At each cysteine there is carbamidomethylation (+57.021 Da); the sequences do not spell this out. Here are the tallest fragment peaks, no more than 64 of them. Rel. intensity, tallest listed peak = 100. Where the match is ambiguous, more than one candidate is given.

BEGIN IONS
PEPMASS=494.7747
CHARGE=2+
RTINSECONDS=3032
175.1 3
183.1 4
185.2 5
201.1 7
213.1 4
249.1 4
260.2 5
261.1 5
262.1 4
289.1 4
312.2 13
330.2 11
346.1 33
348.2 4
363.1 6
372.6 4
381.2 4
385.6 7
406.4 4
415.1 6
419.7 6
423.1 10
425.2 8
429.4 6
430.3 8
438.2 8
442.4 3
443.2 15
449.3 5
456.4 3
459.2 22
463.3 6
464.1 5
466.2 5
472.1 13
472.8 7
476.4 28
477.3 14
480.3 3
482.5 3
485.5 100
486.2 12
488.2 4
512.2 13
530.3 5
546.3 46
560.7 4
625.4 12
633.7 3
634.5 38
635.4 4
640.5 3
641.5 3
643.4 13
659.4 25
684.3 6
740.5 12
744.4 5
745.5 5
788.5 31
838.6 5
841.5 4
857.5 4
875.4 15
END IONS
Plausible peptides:
  ISELSLGNR - 0.99
Molecular formula: C41H73N13O15
Explained intensity: 58%
Bonds covered: 8 of 8
Protein match: Putative ABC transporter ATP-binding protein AlbC (albC, P71009)
Taxon: Bacillus subtilis
Precursor neutral mass: 987.535 Da
Order not shown by the fragments: none
Explained peaks: precursor-H2O 2+ at 485.5, y5 at 546.3, y3 at 346.1, y7 at 788.5, y6 at 659.4, y4 at 459.2, b4 at 443.2, y8 at 875.4, b6 at 643.4, b5-H2O at 512.2, b3-H2O at 312.2, b6-H2O at 625.4, b3 at 330.2, y8 2+ at 438.2, b4-H2O at 425.2, b2 at 201.1, b5 at 530.3, y8-H2O at 857.5, b2-H2O at 183.1, y2 at 289.1, y1 at 175.1, y6-H2O at 641.5

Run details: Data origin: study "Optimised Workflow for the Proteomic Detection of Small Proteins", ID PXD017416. Sample origin: Bacillus subtilis subsp. subtilis str. 168. Sample conditions: strain: 168 trp+; material: cells; extract: trypsin digest; method: LTQ Orbitrap Elite, CID. The protein sample was treated with trypsin for digestion. Frag. method: CID. Fragment m/z values are accurate only to about 0.5.